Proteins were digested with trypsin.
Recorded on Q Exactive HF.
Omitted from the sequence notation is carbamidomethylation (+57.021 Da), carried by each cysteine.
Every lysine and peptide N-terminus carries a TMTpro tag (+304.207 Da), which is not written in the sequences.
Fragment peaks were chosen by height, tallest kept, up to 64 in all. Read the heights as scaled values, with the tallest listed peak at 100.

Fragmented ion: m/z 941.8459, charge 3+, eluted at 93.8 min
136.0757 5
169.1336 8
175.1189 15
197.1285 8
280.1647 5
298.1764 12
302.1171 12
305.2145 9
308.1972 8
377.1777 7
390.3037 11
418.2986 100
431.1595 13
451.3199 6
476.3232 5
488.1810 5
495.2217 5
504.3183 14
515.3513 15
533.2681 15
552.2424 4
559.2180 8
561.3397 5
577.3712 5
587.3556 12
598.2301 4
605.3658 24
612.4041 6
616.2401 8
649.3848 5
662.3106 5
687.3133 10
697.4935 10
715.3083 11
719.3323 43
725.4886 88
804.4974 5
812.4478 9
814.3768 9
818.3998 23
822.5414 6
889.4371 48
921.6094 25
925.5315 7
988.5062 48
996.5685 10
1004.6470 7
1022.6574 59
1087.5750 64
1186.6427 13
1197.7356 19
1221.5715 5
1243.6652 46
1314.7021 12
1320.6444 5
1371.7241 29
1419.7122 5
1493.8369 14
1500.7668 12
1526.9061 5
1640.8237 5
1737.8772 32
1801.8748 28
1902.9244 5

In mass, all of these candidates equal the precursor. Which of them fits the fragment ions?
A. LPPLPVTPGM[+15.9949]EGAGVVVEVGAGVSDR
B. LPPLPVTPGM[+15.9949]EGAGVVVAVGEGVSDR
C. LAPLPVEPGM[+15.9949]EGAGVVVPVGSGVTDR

B
Counting the matched b and y ions gives 20 for A, 23 for B and 2 for C.

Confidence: 99%
Ion assignments: b1 418.2986, b4 725.4886, y11 1087.5750, b7 1022.6574, y10 988.5062, y9 889.4371, y13 1243.6652, y7 719.3323, y19-CH4SO 1737.8772, y15 1371.7241, y19 1801.8748, b6 921.6094, PPLPVT internal 605.3658, y8 818.3998, y5 533.2681, y1 175.1189, b2 515.3513, PPLPV internal 504.3183, PGM[+15.9949]E internal 431.1595, y12 1186.6427, PVT internal 298.1764, y16 1500.7668, y14 1314.7021, PGM[+15.9949] internal 302.1171, a1 390.3037, a4 697.4935, tag ion 305.2145, PGM[+15.9949]EGA internal 559.2180, PV internal 197.1285, PV-CO internal 169.1336, PPL internal 308.1972, b7-H2O 1004.6470, y3 377.1777, b5 822.5414, b3 612.4041, y6 662.3106, y20 1902.9244, PGM[+15.9949]EG internal 488.1810, y18-CH4SO 1640.8237, PVT-H2O internal 280.1647